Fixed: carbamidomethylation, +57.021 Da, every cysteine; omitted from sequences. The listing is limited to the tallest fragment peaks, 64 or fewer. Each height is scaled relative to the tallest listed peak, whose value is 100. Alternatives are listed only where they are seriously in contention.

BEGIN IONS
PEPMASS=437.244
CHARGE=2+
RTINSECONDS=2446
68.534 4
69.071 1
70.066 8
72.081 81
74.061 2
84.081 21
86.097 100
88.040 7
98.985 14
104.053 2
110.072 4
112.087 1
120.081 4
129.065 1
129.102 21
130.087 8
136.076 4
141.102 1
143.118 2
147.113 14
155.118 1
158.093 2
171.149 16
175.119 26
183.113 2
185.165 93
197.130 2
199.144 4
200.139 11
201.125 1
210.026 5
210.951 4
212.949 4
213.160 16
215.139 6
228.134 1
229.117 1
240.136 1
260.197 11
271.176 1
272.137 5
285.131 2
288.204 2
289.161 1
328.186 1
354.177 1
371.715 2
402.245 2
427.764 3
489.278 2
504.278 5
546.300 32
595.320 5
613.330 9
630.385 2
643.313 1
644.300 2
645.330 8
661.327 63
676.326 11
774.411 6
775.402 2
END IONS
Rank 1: VIDGSINR
Probability: 0.99
Alternatives: none close
PTMs: none
Share of listed intensity explained: 68%
Bonds covered: 7 of 7
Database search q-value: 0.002
Source protein: Apolipophorins (apolpp, Q9V496)
Residues: 1540-1547
Residues the ladder does not order: none
Peak assignments: {"72.08": "immonium V", "86.10": "immonium L/I", "88.04": "immonium D", "112.09": "immonium R-NH3", "158.09": "y1-NH3", "175.12": "y1", "183.11": "SI-H2O internal", "185.17": "a2", "200.14": "IN-CO internal", "201.13": "SI internal", "213.16": "b2", "228.13": "IN internal", "229.12": "ID internal", "272.14": "y2-NH3", "289.16": "y2", "328.19": "b3", "402.25": "y3", "489.28": "y4", "546.30": "y5", "643.31": "y6-H2O", "644.30": "y6-NH3", "661.33": "y6", "774.41": "y7"}

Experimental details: Organism of origin: Drosophila melanogaster. Sample details: material: whole larvae lysate; extract: anti-Myc immunoprecipitation. Digestion was done with trypsin. Source instrument: Q Exactive.